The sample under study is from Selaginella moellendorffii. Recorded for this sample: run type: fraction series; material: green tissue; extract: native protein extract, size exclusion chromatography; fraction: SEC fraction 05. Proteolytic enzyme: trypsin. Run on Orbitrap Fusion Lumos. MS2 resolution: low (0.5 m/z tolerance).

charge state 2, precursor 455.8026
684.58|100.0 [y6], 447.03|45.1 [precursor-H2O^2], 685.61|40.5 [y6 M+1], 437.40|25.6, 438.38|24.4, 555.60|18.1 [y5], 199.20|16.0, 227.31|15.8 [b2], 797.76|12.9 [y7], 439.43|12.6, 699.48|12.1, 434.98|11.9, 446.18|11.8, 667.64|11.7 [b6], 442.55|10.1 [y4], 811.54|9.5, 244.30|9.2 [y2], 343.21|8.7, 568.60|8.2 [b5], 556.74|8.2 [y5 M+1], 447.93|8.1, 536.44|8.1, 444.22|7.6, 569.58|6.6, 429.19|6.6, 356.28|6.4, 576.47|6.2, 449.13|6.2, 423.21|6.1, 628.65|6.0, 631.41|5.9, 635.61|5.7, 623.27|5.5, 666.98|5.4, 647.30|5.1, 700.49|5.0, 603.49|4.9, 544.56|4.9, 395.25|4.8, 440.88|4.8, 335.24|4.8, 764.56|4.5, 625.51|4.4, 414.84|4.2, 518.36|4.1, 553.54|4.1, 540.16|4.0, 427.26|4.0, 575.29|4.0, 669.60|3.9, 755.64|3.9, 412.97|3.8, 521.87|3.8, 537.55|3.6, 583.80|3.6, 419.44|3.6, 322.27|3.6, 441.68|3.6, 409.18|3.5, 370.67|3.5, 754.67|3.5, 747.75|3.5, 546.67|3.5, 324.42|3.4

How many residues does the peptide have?
Its length is 8 residues.

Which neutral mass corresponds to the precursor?
(m/z − 1.00728) × 2 = 909.591 Da.

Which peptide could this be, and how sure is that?
LLELVVPK [confident, 99%]

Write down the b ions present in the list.
b2, b5 and b6.